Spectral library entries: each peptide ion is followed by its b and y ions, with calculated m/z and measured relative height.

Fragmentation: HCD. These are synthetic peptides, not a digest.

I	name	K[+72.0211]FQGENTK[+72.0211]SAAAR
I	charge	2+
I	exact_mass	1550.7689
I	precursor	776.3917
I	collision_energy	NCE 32
175.12	119 [y1]
246.16	40 [y2]
317.19	94 [y3]
348.19	224 [b2]
388.23	70 [y4]
475.26	223 [y5]
476.25	160 [b3]
510.26	6 [y9++]
533.27	38 [b4]
538.77	15 [y10++]
602.80	16 [y11++]
618.30	8 [b10++]
662.31	16 [b5]
675.38	100 [y6]
676.33	8 [y12++]
776.36	1000 [b6]
877.41	8 [b7]
890.47	176 [y8]
1019.51	60 [y9]
1076.53	504 [y10]
1077.52	146 [b8]
1204.59	403 [y11]
1351.66	78 [y12]

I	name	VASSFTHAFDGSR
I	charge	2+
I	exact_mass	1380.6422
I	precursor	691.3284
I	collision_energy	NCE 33
171.11	28 [b2]
175.12	1000 [y1]
258.14	31 [b3]
262.15	198 [y2]
319.17	103 [y3]
434.20	34 [y4]
581.27	39 [y5]
948.46	658 [b9]
1037.48	78 [y9]

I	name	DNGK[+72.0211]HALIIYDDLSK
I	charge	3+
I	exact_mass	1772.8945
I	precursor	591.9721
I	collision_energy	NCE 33
147.11	271 [y1]
230.08	85 [b2]
234.14	356 [y2]
347.23	227 [y3]
348.16	57 [b6++]
370.68	33 [y6++]
404.70	35 [b7++]
427.22	76 [y7++]
462.26	212 [y4]
517.79	24 [b9++]
577.28	360 [y5]
624.27	141 [b5]
644.35	39 [y11++]
695.31	419 [b6]
740.35	1000 [y6]
744.41	203 [y12++]
772.92	52 [y13++]
808.39	662 [b7]
853.43	571 [y7]
921.48	367 [b8]
966.51	156 [y8]
1034.56	32 [b9]
1079.60	38 [y9]
1150.64	69 [y10]

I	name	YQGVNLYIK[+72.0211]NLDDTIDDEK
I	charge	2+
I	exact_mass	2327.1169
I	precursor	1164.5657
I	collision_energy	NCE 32
292.13	1000 [b2]
349.15	558 [b3]
506.21	472 [y4]
562.26	29 [b5]
675.35	562 [b6]
720.34	141 [y6]
835.37	81 [y7]
950.39	160 [y8]
951.49	43 [b8]
1063.48	215 [y9]
1177.52	510 [y10]
1377.64	765 [y11]
1490.72	458 [y12]
1493.76	32 [b12]
1653.79	478 [y13]

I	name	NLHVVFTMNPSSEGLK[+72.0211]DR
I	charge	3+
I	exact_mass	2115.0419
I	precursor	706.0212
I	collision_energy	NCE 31
175.12	427 [y1]
183.10	16 [b3++]
228.13	60 [b2]
290.15	205 [y2]
302.18	7 [y4++]
330.69	17 [y5++]
355.70	7 [b6++]
365.19	424 [b3]
406.23	86 [b7++]
464.26	444 [b4]
471.75	28 [b8++]
482.24	27 [y8++]
490.26	404 [y3]
528.77	70 [b9++]
530.77	486 [y9++]
563.33	533 [b5]
577.29	39 [b10++]
603.35	232 [y4]
620.81	46 [b11++]
660.37	1000 [y5]
664.33	17 [b12++]
710.40	199 [b6]
777.37	37 [y13++]
789.41	309 [y6]
811.45	404 [b7]
876.44	760 [y15++]
876.44	760 [y7]
942.49	197 [b8]
963.47	557 [y8]
971.47	44 [b17++]
1001.51	30 [y17++]
1056.53	283 [b9]
1060.53	901 [y9]
1174.57	86 [y10]

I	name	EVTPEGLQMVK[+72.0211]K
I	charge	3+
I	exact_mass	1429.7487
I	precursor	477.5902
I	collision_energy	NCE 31
147.11	521 [y1]
229.12	254 [b2]
330.17	219 [b3]
347.23	1000 [y2]
446.30	491 [y3]
551.30	183 [y9++]
577.34	349 [y4]
601.83	67 [y10++]
613.28	203 [b6]
651.36	21 [y11++]
705.40	580 [y5]
726.37	138 [b7]
875.50	122 [y7]
1004.54	33 [y8]

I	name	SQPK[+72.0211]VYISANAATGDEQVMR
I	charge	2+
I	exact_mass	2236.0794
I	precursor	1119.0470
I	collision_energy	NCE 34
175.12	398 [y1]
216.10	139 [b2]
662.33	434 [y5]
935.43	231 [y8]
1006.46	427 [y9]
1191.54	305 [y11]
1262.58	357 [y12]
1349.61	1000 [y13]
1462.70	562 [y14]
1625.76	930 [y15]
1724.83	349 [y16]

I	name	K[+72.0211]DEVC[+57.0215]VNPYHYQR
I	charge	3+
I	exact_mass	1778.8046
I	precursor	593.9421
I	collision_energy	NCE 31
175.12	354 [y1]
302.15	183 [y4++]
303.18	105 [y2]
316.15	633 [b2]
383.69	13 [y5++]
432.21	458 [y6++]
445.19	473 [b3]
466.24	359 [y3]
489.23	273 [y7++]
538.77	91 [y8++]
544.26	276 [b4]
603.30	548 [y4]
657.79	9 [b10++]
704.29	7 [b5]
766.36	238 [y5]
863.42	1000 [y6]
977.46	485 [y7]
1076.53	168 [y8]
1314.58	17 [b10]

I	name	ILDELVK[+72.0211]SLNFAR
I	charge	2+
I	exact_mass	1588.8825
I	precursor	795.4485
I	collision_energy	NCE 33
175.12	239 [y1]
227.18	175 [b2]
246.16	59 [y2]
342.20	216 [b3]
393.22	75 [y3]
471.24	320 [b4]
503.79	21 [y8++]
507.27	175 [y4]
542.32	48 [b9++]
584.33	59 [b5]
620.35	147 [y5]
683.40	29 [b6]
707.38	677 [y6]
708.39	153 [b12++]
907.50	1000 [y7]
1006.57	884 [y8]
1119.65	345 [y9]
1248.69	188 [y10]
1363.72	578 [y11]
1476.81	73 [y12]

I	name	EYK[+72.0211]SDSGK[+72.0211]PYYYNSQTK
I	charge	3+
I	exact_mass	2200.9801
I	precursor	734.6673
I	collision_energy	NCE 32
147.11	578 [y1]
248.16	292 [y2]
293.11	72 [b2]
376.22	60 [y3]
463.25	304 [y4]
493.23	708 [b3]
577.29	463 [y5]
580.26	71 [b4]
582.27	541 [y9++]
682.33	94 [y10++]
695.29	81 [b5]
740.36	793 [y6]
782.32	49 [b6]
903.42	803 [y7]
1039.46	95 [b8]
1066.48	438 [y8]
1163.54	1000 [y9]

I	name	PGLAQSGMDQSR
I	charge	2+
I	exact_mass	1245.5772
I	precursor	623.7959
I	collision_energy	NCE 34
155.08	969 [b2]
175.12	851 [y1]
268.17	827 [b3]
339.20	310 [b4]
390.21	388 [y3]
467.26	104 [b5]
575.27	225 [y11++]
636.28	118 [y5]
693.30	603 [y6]
780.33	1000 [y7]
908.39	522 [y8]
979.43	768 [y9]
1092.51	496 [y10]
1149.53	577 [y11]